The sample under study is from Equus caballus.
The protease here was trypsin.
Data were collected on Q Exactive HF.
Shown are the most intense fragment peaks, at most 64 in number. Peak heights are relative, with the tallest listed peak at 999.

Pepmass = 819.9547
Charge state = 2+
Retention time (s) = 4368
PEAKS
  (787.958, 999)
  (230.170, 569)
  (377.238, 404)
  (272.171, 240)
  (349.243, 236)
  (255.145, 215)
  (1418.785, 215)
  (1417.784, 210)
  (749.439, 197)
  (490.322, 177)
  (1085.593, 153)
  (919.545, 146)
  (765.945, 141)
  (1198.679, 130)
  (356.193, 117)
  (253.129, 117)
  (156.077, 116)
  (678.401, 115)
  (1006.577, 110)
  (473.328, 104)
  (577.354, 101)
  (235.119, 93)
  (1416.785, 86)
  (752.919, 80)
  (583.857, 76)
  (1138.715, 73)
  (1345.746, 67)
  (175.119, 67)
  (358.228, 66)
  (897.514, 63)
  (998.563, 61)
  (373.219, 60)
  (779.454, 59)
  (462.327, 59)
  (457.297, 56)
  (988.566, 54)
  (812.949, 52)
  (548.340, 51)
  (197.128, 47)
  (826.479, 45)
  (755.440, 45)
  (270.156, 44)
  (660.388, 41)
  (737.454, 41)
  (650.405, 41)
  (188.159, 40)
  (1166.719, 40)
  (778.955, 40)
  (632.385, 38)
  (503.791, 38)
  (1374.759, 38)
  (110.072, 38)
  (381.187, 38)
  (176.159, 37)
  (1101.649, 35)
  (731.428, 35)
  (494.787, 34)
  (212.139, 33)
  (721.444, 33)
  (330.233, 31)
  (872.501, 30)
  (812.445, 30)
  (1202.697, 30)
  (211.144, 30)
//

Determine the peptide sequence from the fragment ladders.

The 2+ precursor ion, m/z 819.9547, has neutral mass 1637.895 Da.

y ions in order from the C-terminus, measured from water plus a proton (19.018):
y1 175.119: +156.101 = R
y2 272.171: +97.052 = P
y3 373.219: +101.048 = T
End of the y ladder to MH+: 1265.68 = a stretch that the mass alone does not identify

The b ions, taken from the N-terminus, build up from a proton (1.007):
b1 377.238: +376.231 = F with the terminal +229.16
b2 490.322: +113.084 = L/I
b3 577.354: +87.032 = S
b4 678.401: +101.047 = T
b5 749.439: +71.038 = A
b7 919.545: +170.106 = a gap that may be A + V, or G + L/I (this step gives no order)
b8 1006.577: +87.032 = S

b 1006.577 plus y 373.219 differs from the neutral mass plus two protons by 260.11 = a gap that may be L/I + M(+15.99), or P + Y (this step gives no order)

Combined: [TMT6plex]-FLSTA<gap 170.106>S<gap 260.11>TPR. These steps give only the mass of each gap. Read L as L or I.

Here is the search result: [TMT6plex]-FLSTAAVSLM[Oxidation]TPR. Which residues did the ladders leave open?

170.106: AV, 170.106 by calculation
260.11: LM[Oxidation], 260.119 by calculation
The peptide's calculated mass is 1637.901 Da.

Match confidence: firm
Peak identities: 787.96 -> prec-CH4SO++, 230.17 -> intact tag, 377.24 -> b1, 272.17 -> y2, 349.24 -> a1, 255.15 -> y2-NH3, 749.44 -> b5, 490.32 -> b2, 1085.59 -> y11-CH4SO, 919.55 -> b7, 1198.68 -> y12-CH4SO, 356.19 -> y3-NH3, 678.40 -> b4, 1006.58 -> b8, 577.35 -> b3, 175.12 -> y1, 897.51 -> y9-CH4SO, 998.56 -> y10-CH4SO, 373.22 -> y3, 462.33 -> a2, 988.57 -> b8-H2O, 826.48 -> y8-CH4SO, 755.44 -> y7-CH4SO, 660.39 -> b4-H2O, 650.41 -> a4, 1101.65 -> b9-H2O, 731.43 -> b5-H2O, 721.44 -> a5, 1202.70 -> b10-CH4SO